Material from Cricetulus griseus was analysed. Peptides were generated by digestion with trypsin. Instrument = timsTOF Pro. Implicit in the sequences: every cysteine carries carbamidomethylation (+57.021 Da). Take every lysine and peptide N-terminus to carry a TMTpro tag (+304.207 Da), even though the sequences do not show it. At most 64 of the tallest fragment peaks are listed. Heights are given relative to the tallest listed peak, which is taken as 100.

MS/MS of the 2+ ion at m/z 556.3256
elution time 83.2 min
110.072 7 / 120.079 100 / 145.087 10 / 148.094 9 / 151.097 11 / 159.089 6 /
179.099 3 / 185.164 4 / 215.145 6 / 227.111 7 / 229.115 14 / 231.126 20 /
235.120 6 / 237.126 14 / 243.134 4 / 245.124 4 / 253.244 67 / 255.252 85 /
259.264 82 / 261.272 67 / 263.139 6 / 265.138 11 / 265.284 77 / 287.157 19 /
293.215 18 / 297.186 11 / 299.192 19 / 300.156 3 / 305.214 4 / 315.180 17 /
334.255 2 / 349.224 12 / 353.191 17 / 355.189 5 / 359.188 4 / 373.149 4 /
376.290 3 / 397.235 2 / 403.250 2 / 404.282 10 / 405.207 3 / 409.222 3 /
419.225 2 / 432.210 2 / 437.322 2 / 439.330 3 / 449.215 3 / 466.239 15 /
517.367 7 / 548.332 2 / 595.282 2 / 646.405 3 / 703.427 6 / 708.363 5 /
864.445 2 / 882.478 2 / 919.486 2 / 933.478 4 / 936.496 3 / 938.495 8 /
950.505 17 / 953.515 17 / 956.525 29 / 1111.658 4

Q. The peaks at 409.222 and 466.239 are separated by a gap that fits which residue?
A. Observed 57.017, residue mass 57.021, matched to glycine (G).

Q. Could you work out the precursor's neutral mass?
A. Result 1110.637 Da; calc: (m/z − 1.00728) × 2.

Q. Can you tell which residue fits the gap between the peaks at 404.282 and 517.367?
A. The difference is 113.085, which corresponds to leucine or isoleucine (L/I), residue mass 113.084.

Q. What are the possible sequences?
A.
#1 VIEGFSR | 0.90

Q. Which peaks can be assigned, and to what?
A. 120.079 is imm. F, 245.124 is y2-NH3, 305.214 is intact tag, 376.290 is a1, 404.282 is b1, 409.222 is y3, 449.215 is y4-NH3, 466.239 is y4, 517.367 is b2, 595.282 is y5, 646.405 is b3, 703.427 is b4, 708.363 is y6

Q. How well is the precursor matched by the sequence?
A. +0.8 ppm, based on a calculated m/z of 556.3252.